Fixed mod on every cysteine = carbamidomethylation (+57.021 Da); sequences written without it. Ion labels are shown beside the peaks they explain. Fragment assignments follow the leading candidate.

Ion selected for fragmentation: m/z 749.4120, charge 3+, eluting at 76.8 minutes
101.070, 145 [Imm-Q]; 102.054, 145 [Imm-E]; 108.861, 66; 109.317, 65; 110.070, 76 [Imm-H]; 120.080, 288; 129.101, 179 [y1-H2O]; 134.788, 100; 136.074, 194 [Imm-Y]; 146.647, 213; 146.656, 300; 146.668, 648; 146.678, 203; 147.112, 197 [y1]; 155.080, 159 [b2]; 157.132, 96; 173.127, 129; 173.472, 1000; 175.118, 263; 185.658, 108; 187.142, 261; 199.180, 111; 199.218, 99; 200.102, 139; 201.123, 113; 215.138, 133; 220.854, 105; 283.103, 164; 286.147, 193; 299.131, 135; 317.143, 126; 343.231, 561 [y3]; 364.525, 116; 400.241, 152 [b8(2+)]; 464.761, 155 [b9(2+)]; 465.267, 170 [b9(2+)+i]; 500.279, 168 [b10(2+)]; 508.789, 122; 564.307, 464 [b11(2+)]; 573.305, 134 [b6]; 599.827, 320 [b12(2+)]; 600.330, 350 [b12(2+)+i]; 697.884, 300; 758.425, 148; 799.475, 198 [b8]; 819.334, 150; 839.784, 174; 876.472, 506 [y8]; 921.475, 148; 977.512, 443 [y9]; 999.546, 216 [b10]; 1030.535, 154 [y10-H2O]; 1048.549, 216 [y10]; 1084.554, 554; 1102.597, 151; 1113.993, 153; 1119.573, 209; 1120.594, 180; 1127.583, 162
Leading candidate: PGPALHLLEAQAATGYVVDPVK - almost certain, 99%
Chemical formula: C103H164N26O30 | Share of listed intensity explained: 41% | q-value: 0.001 | Precursor neutral mass: 2245.214 Da

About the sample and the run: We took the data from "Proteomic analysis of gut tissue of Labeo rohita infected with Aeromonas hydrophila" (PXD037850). The origin of the sample is Labeo rohita. Sample details: material: intestine tissue; treatment: vehicle (PBS injection); time: 48 hours post infection. The sample was digested using trypsin. Spectra from Orbitrap Fusion, fragmentation method HCD.